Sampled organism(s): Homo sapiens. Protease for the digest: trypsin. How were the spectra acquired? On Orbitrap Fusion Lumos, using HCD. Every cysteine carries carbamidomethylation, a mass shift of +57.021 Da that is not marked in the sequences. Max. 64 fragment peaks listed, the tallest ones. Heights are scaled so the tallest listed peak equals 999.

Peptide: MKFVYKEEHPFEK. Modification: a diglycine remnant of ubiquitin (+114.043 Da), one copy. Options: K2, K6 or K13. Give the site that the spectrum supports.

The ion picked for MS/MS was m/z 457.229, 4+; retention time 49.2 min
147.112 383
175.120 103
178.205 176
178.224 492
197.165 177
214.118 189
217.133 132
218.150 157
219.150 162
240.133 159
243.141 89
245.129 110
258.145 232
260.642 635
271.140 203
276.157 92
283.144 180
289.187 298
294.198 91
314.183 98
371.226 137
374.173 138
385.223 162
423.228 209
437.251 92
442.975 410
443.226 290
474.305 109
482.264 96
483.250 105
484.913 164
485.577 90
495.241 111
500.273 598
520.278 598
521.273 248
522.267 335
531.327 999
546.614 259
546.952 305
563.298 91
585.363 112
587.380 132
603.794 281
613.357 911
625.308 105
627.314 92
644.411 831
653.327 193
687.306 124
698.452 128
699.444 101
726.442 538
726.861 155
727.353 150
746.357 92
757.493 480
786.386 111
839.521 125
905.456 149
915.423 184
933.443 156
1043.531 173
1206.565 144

Assigned site K2: MK(+114.04)FVYKEEHPFEK. Take y8^2 at 522.267, y9^2 at 603.794 and y10^2 at 653.327: this evidence fits K2 and not K6. Ion(s) y1 at 147.112, y4^2 at 260.642 and y4 at 520.278: match for K2, no match for K13.

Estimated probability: 0.99
Peak identities:
| m/z | ion |
|---|---|
| 147.112 | y1 |
| 276.157 | y2 |
| 423.228 | y3 |
| 520.278 | y4 |
| 260.642 | y4^2 |
| 786.386 | y6 |
| 915.423 | y7 |
| 1043.531 | y8 |
| 522.267 | y8^2 |
| 1206.565 | y9 |
| 603.794 | y9^2 |
| 653.327 | y10^2 |
| 726.861 | y11^2 |
| 484.913 | y11^3 |
| 258.145 | y2-H2O |
| 374.173 | internal PFE |